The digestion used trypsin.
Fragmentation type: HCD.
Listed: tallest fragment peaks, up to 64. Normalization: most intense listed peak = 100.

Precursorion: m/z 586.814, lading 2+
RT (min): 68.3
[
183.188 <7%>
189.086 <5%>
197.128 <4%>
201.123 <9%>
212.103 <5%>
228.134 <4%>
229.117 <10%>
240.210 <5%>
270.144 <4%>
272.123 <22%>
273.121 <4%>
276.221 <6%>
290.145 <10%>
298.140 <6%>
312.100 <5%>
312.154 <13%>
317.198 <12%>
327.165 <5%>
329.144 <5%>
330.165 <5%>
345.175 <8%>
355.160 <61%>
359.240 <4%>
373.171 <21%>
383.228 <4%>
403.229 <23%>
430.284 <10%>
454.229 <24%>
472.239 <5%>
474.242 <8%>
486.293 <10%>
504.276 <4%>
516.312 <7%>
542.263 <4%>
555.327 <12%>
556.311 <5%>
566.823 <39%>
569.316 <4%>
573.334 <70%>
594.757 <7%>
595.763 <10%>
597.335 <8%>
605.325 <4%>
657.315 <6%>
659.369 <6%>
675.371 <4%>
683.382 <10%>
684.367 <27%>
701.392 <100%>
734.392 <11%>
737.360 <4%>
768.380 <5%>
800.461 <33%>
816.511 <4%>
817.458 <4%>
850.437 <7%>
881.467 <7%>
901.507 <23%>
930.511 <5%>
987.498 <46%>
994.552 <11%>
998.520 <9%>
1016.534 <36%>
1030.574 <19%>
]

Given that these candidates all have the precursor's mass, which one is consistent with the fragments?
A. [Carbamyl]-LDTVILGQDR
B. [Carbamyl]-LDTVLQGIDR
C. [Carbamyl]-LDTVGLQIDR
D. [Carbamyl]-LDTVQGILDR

[Carbamyl]-LDTVQGILDR, listed as D.

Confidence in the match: 0.99
Marked peaks: 290.145 y2 | 403.229 y3 | 516.312 y4 | 573.334 y5 | 701.392 y6 | 800.461 y7 | 901.507 y8 | 1016.534 y9 | 272.123 b2 | 373.171 b3 | 472.239 b4 | 657.315 b6 | 998.520 b9 | 273.121 y2-NH3 | 555.327 y5-H2O | 556.311 y5-NH3 | 683.382 y6-H2O | 684.367 y6-NH3 | 355.160 b3-H2O | 454.229 b4-H2O | 345.175 a3 | 201.123 internal TV | 228.134 internal VQ | 229.117 internal LD